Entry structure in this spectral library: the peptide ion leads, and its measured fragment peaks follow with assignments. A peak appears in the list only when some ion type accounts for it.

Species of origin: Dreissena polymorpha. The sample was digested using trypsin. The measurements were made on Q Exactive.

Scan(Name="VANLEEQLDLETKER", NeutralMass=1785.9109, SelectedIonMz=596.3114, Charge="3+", x=[143.118, 171.113, 175.119, 186.088, 200.139, 215.138, 228.134, 240.097, 243.133, 258.110, 285.155, 304.160, 357.176, 533.304, 557.293, 557.796, 621.821, 630.822, 662.345, 695.344, 751.889, 775.431, 890.457, 1003.542, 1114.578, 1131.599, 1260.642, 1389.688], intensity=[783, 715, 405, 334, 493, 156, 270, 166, 186, 186, 362, 173, 235, 497, 133, 243, 131, 125, 433, 158, 139, 653, 1000, 668, 154, 324, 458, 302], ann=["a(2)", "b(2)", "y(1)", "int. AN", "int. NL-CO", "int. LE-CO", "int. NL", "int. EQ-H2O", "int. LE", "int. EQ", "b(3)", "y(2)", "int. NLE", "y(4)", "y(9)-H2O²⁺", "y(9)-NH3²⁺", "y(10)-H2O²⁺", "y(10)²⁺", "y(5)", "y(11)²⁺", "y(12)²⁺", "y(6)", "y(7)", "y(8)", "y(9)-NH3", "y(9)", "y(10)", "y(11)"])
Probability correct: 0.99

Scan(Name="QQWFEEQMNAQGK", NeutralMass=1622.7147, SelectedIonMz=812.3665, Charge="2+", x=[120.081, 129.102, 130.086, 147.113, 159.092, 204.135, 239.114, 240.097, 257.124, 277.119, 315.168, 332.194, 403.231, 425.193, 426.177, 517.276, 648.312, 759.345, 776.374, 803.362, 905.413, 1034.462, 1181.526, 1367.602], intensity=[341, 441, 136, 178, 1000, 337, 420, 310, 334, 130, 219, 157, 250, 128, 447, 255, 198, 172, 150, 134, 231, 352, 306, 224], ann=["Imm-F", "y(1)-H2O", "y(1)-NH3", "y(1)", "Imm-W", "y(2)", "b(2)-H2O", "b(2)-NH3", "b(2)", "int. FE", "y(3)-NH3", "y(3)", "y(4)", "b(3)-H2O", "b(3)-NH3", "y(5)", "y(6)", "y(7)-NH3", "y(7)", "precursor-H2O²⁺", "y(8)", "y(9)", "y(10)", "y(11)"])
Probability correct: 0.99

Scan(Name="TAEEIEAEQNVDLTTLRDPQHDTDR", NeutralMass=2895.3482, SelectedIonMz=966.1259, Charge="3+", x=[201.087, 241.081, 243.134, 259.093, 284.123, 302.135, 330.131, 354.164, 372.176, 391.193, 413.167, 431.177, 544.259, 727.847, 784.397, 841.914, 868.391, 891.446, 948.469, 1003.986, 1012.498, 1068.005, 1077.013, 1112.537, 1168.052, 1177.061, 1233.601, 1298.120, 1362.634], intensity=[101, 97, 80, 389, 76, 279, 116, 69, 115, 283, 134, 495, 82, 79, 402, 128, 1000, 70, 175, 177, 165, 85, 267, 455, 149, 581, 203, 110, 77], ann=["int. AE", "int. EE-H2O", "int. EI", "int. EE", "b(3)-H2O", "b(3)", "int. AEE", "int. EEI-H2O", "int. EEI", "y(3)", "b(4)-H2O", "b(4)", "b(5)", "y(12)²⁺", "y(13)²⁺", "y(14)²⁺", "y(7)", "y(15)²⁺", "y(16)²⁺", "y(17)-NH3²⁺", "y(17)²⁺", "y(18)-H2O²⁺", "y(18)²⁺", "y(19)²⁺", "y(20)-H2O²⁺", "y(20)²⁺", "y(21)²⁺", "y(22)²⁺", "y(23)²⁺"])
Probability correct: 0.99

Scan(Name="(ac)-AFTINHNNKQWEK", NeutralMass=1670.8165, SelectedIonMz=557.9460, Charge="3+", x=[120.081, 129.102, 130.087, 147.113, 159.092, 221.128, 249.123, 252.108, 258.145, 261.123, 462.234, 542.269, 573.264, 590.778, 599.296, 655.832, 697.851, 706.356, 946.470, 1083.523], intensity=[1000, 253, 94, 126, 65, 94, 56, 55, 73, 60, 88, 83, 51, 78, 96, 63, 49, 101, 59, 48], ann=["Imm-F", "y(1)-H2O", "y(1)-NH3", "y(1)", "Imm-W", "int. FT-CO", "int. FT", "int. NH", "y(2)-H2O", "b(2)", "y(3)", "y(8)²⁺", "y(4)-NH3", "y(9)-NH3²⁺", "y(9)²⁺", "y(10)²⁺", "y(11)-NH3²⁺", "y(11)²⁺", "y(7)", "y(8)"])
Probability correct: 0.99

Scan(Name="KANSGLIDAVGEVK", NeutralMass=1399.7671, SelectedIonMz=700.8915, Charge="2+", x=[101.107, 102.055, 129.102, 130.087, 147.113, 187.070, 200.139, 246.181, 258.144, 297.155, 357.213, 372.187, 432.245, 531.318, 571.317, 602.352, 684.394, 692.374, 717.377, 799.428, 830.461, 870.471, 969.549, 1000.565, 1026.548, 1087.592, 1155.594, 1201.647, 1272.675], intensity=[63, 112, 1000, 228, 363, 84, 74, 339, 61, 65, 61, 66, 292, 121, 72, 170, 87, 102, 190, 124, 186, 165, 111, 153, 81, 106, 160, 174, 169], ann=["a(1)", "Imm-E", "y(1)-H2O", "y(1)-NH3", "y(1)", "int. DA", "b(2)", "y(2)", "int. SGL", "b(3)-NH3", "y(3)-H2O", "int. NSGL", "y(4)", "y(5)", "b(6)", "y(6)", "b(7)", "precursor-NH3²⁺", "y(7)", "b(8)", "y(8)", "b(9)", "b(10)", "y(10)", "b(11)", "y(11)", "b(12)", "y(12)", "y(13)"])
Probability correct: 0.99